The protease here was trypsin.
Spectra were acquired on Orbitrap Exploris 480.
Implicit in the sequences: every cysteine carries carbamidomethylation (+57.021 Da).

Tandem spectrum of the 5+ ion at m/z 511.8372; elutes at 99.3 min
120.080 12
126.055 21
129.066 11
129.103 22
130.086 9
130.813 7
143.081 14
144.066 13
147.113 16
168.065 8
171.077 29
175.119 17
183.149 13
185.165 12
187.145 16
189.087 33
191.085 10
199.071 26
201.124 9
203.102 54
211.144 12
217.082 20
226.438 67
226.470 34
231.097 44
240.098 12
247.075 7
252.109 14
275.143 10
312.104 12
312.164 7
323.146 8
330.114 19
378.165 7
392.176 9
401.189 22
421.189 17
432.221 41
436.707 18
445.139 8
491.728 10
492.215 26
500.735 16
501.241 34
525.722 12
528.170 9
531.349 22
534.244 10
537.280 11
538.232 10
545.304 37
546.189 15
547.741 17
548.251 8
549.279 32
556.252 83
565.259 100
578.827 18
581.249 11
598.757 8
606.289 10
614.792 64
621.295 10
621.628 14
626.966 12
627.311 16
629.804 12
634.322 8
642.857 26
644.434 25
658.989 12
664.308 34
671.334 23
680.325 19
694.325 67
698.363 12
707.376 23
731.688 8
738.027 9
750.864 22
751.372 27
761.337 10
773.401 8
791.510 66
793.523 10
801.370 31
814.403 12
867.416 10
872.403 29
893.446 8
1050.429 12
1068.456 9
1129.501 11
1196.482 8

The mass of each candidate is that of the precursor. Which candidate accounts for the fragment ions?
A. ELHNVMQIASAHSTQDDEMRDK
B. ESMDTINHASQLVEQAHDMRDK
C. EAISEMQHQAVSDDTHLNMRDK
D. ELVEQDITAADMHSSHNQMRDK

B, sequence ESMDTINHASQLVEQAHDMRDK. Ion matches (b and y): 3 for A, 16 for B, 4 for C and 3 for D.

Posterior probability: 99%
Explained peaks:
565.26	y9^2
556.25	y9-H2O^2
614.79	y10^2
664.31	y5
189.09	a2
549.28	y4
801.37	y6
872.40	y7
492.22	y8-NH3^2
199.07	b2-H2O
671.33	y11^2
401.19	y6^2
129.10	y1-H2O
217.08	b2
330.11	b3-H2O
436.71	y7^2
147.11	y1
500.74	y8^2
546.19	b5-H2O
814.40	y14^2
626.97	y16^3
1129.50	y9
491.73	y8-H2O^2
275.14	y4^2
606.29	y10-NH3^2
1068.46	b10-H2O
392.18	y6-H2O^2
130.09	y1-NH3
323.15	int(NHA)
598.76	b11-H2O^2
445.14	b4-H2O
1196.48	b11-H2O